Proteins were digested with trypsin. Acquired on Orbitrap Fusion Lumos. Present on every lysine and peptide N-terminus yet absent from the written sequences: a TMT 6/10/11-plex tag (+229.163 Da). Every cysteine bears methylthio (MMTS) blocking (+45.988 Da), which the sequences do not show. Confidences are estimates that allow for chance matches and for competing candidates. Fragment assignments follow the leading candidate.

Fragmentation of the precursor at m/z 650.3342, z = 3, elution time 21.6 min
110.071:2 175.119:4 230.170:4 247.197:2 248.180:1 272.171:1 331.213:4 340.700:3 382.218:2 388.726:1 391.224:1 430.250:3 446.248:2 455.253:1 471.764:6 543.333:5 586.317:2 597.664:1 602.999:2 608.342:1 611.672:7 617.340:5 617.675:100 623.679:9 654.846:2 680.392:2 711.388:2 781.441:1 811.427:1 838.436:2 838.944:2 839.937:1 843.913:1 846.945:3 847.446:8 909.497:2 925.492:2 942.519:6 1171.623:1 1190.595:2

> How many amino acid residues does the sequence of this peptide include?
Residues: 12.

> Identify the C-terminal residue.
R = arginine.

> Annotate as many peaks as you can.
[(175.12, "y1+"), (331.21, "y3++"), (388.73, "y4++"), (430.25, "b2+"), (543.33, "b3+"), (680.39, "b4+"), (340.70, "b4++"), (781.44, "b5+"), (391.22, "b5++"), (909.50, "b6+"), (455.25, "b6++"), (942.52, "y6-H3PO4+"), (471.76, "y6-H3PO4++"), (1171.62, "y8-H3PO4+"), (586.32, "y8-H3PO4++"), (654.85, "y9-H3PO4++"), (711.39, "y10-H3PO4++"), (382.22, "b5-H2O++"), (446.25, "b6-H2O++"), (1190.60, "b9-H3PO4+"), (617.68, "parent-H3PO4+++"), (110.07, "H immonium"), (230.17, "intact tag")]

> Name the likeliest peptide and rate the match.
1. AEIHTQPS[+79.9663]DKER: firm, 99%

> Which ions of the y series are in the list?
y1, y3 and y4.

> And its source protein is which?
Uncharacterized protein (Q8BR82), residues 650 to 661.

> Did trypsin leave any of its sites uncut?
Yes: after K10 (1 in all).